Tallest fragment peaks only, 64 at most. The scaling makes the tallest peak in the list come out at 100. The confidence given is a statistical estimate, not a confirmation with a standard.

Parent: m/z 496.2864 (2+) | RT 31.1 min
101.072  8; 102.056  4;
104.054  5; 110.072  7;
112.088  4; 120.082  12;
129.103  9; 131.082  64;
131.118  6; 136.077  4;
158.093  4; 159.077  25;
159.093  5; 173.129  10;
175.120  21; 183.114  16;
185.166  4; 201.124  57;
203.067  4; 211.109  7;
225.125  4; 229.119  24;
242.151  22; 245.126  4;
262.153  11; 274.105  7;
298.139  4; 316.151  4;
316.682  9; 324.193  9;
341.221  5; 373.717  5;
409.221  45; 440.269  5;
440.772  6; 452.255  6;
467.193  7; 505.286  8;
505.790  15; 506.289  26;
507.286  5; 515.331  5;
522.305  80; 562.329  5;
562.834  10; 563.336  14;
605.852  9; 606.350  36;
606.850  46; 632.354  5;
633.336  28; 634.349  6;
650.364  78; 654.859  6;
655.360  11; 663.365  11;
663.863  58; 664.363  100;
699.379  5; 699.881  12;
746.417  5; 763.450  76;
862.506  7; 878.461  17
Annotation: 175.120 = y1 +R | 262.153 = y2 +S | 409.221 = y3 +F | 522.305 = y4 +L | 650.364 = y5 +Q | 763.450 = y6 +L | 229.119 = b2 +EV | 158.093 = y1-NH3 | 245.126 = y2-NH3 | 632.354 = y5-H2O | 633.336 = y5-NH3 | 316.682 = y5-H2O²⁺ | 746.417 = y6-NH3 | 373.717 = y6-NH3²⁺ | 211.109 = b2-H2O | 324.193 = b3-H2O | 452.255 = b4-H2O | 102.056 = a1 | 201.124 = a2 | 242.151 = internal-LQ | 341.221 = internal-VLQ | 101.072 = imm(Q) | 112.088 = imm(R-NH3) | 120.082 = imm(F)
Peptide call: EVLQLFSR
Est. probability: 0.99
Elemental formula: C45H74N12O13; Theoretical neutral mass: 990.5498 Da; Matched intensity: 47%; Backbone bonds with an ion: 6 of 7; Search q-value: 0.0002; Source protein: Uncharacterized protein (DVU_0306, Q72FA8); Position in protein: 57-64; Observed mass: 990.558 Da; Order taken from the database: E1-V2

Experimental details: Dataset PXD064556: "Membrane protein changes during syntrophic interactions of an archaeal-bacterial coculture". Species listed for the study: Nitratidesulfovibrio vulgaris str. Hildenborough and Methanococcus maripaludis S2. Experimental condition: material: whole cells; medium: CCMA medium, anaerobic, 37 °C; time: stationary phase. Proteolysis was carried out with trypsin. Instrument: Orbitrap Exploris 480 (fragmentation by HCD).